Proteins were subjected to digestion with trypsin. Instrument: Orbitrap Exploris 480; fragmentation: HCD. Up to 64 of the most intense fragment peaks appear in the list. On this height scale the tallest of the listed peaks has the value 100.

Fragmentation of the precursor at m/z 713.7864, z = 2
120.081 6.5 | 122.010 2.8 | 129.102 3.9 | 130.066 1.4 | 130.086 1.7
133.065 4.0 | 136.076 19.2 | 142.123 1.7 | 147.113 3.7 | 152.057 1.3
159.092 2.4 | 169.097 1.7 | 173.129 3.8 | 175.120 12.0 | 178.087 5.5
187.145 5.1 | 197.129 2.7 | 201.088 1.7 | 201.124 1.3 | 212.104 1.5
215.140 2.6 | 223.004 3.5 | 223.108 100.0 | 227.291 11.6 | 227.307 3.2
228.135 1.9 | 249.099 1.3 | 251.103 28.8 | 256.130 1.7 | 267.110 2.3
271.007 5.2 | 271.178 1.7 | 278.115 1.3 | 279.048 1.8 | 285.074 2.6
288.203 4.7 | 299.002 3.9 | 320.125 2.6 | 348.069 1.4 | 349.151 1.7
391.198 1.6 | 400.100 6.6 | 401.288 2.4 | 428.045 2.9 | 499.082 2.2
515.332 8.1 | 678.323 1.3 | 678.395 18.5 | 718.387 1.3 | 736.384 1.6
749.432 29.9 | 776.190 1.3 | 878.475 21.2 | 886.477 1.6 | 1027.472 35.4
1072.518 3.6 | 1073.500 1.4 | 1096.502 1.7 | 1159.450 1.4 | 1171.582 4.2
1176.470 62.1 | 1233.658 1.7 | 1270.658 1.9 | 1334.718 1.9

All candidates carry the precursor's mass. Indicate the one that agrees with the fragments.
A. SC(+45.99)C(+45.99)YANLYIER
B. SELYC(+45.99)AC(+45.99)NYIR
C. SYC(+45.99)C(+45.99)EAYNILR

Candidate C.

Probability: 0.99
Annotated peaks:
imm. Y: 136.08
y1: 175.12
internal EA: 201.09
a2: 223.11
internal NI: 228.14
b2: 251.10
internal C(+45.99)C(+45.99)-CO: 271.01
y2-NH3: 271.18
internal YN: 278.12
internal C(+45.99)E: 279.05
y2: 288.20
internal C(+45.99)C(+45.99): 299.00
internal AYN: 349.15
internal YNI: 391.20
b3: 400.10
y3: 401.29
internal C(+45.99)C(+45.99)E: 428.05
internal C(+45.99)C(+45.99)EA: 499.08
y4: 515.33
y5: 678.40
y6: 749.43
y7: 878.48
y8: 1027.47
y9-NH3: 1159.45
y9: 1176.47